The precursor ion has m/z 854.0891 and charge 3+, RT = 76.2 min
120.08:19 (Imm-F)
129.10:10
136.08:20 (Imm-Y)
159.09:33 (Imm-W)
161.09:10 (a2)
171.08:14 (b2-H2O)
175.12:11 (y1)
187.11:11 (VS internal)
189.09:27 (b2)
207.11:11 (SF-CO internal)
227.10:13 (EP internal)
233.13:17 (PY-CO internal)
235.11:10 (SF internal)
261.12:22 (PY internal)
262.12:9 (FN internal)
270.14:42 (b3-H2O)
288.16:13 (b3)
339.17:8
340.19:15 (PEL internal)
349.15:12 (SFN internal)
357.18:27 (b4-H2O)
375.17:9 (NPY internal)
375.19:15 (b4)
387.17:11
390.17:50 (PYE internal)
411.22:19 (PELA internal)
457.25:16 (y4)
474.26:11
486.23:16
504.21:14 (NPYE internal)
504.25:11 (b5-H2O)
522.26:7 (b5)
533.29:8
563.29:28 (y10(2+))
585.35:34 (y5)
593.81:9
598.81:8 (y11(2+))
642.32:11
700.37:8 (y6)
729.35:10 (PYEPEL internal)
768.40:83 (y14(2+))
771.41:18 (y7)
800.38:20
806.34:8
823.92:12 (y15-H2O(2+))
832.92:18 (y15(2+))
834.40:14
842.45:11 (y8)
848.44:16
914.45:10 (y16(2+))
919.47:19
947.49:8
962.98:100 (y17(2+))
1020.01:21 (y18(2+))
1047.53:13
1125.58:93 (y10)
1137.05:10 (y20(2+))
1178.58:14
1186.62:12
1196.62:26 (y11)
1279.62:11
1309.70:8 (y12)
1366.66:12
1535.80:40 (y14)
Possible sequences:
1. STVSFNPYEPELAPWAADKGPQR (confidence 99%)
Elemental formula: C116H170N30O36; Theoretical neutral mass: 2559.2394 Da; Precursor mass error: +2.4 ppm; Matched intensity: 82%; Cleavages seen: 17 of 22; Taxon: Homo sapiens; Measured neutral mass: 2559.245 Da; Order not fixed by the main ion series: S1-T2, P10-E11, P14-W15, G20-Q22
Apparently also in the isolation window: VGWSTMQASLDLGTDK/2 at m/z 854.91, with 533.29 [y5], 848.44 [y8], 919.47 [y9], 1047.53 [y10], 1178.58 [y11], 1279.62 [y12], 1366.66 [y13]

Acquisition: Sample from Homo sapiens. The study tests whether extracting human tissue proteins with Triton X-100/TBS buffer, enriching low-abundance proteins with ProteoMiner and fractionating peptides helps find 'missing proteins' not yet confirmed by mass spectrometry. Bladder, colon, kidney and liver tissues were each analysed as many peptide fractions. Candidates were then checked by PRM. The data were collected using HCD fragmentation.